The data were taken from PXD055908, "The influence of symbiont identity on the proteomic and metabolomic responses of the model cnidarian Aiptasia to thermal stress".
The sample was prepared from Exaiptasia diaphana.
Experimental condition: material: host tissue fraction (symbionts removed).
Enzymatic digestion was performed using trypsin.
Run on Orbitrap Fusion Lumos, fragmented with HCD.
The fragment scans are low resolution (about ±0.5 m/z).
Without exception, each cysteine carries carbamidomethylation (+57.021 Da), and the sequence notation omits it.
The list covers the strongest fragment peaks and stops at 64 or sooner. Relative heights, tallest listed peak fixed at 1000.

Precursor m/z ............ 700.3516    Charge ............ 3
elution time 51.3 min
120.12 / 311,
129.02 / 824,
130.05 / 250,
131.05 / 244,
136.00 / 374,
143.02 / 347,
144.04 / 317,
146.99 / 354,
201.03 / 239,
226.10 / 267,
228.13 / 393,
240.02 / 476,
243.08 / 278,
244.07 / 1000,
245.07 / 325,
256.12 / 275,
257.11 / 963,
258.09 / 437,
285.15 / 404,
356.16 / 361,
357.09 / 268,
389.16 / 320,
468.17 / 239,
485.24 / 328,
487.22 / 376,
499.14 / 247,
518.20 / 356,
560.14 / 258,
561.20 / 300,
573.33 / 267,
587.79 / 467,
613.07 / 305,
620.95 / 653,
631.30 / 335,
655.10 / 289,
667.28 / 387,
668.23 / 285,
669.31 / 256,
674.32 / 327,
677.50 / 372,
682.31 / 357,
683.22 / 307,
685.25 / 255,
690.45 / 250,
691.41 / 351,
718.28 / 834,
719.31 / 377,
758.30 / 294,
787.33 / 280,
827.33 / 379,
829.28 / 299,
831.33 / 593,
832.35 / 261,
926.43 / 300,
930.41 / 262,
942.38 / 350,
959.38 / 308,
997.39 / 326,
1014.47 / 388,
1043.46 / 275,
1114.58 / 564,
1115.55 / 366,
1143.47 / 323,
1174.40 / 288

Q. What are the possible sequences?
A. EQLDQAAAANQQLSLENQK
Probability correct: 0.99

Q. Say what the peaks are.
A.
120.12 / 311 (?),
129.02 / 824 (y1-H2O+),
130.05 / 250 (?),
131.05 / 244 (?),
136.00 / 374 (?),
143.02 / 347 (?),
144.04 / 317 (?),
146.99 / 354 (y1+),
201.03 / 239 (?),
226.10 / 267 (?),
228.13 / 393 (?),
240.02 / 476 (b2-H2O+),
243.08 / 278 (?),
244.07 / 1000 (?),
245.07 / 325 (?),
256.12 / 275 (?),
257.11 / 963 (y2-H2O+),
258.09 / 437 (?),
285.15 / 404 (?),
356.16 / 361 (?),
357.09 / 268 (?),
389.16 / 320 (y3+),
468.17 / 239 (b4-H2O+),
485.24 / 328 (?),
487.22 / 376 (?),
499.14 / 247 (?),
518.20 / 356 (y4+),
560.14 / 258 (?),
561.20 / 300 (?),
573.33 / 267 (?),
587.79 / 467 (?),
613.07 / 305 (?),
620.95 / 653 (?),
631.30 / 335 (y5+),
655.10 / 289 (?),
667.28 / 387 (b6-H2O+),
668.23 / 285 (?),
669.31 / 256 (?),
674.32 / 327 (?),
677.50 / 372 (?),
682.31 / 357 (b13-H2O++),
683.22 / 307 (?),
685.25 / 255 (b6+),
690.45 / 250 (?),
691.41 / 351 (b13++),
718.28 / 834 (y6+),
719.31 / 377 (y6+ 13C),
758.30 / 294 (?),
787.33 / 280 (?),
827.33 / 379 (b8+),
829.28 / 299 (?),
831.33 / 593 (y7+),
832.35 / 261 (y7+ 13C),
926.43 / 300 (?),
930.41 / 262 (?),
942.38 / 350 (?),
959.38 / 308 (y8+),
997.39 / 326 (?),
1014.47 / 388 (?),
1043.46 / 275 (?),
1114.58 / 564 (?),
1115.55 / 366 (?),
1143.47 / 323 (?),
1174.40 / 288 (?)

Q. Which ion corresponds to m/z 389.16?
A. At m/z 389.16: y3+, corresponding to the last 3 residues (NQK), charge 1+.

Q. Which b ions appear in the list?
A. b6, b8 and b13.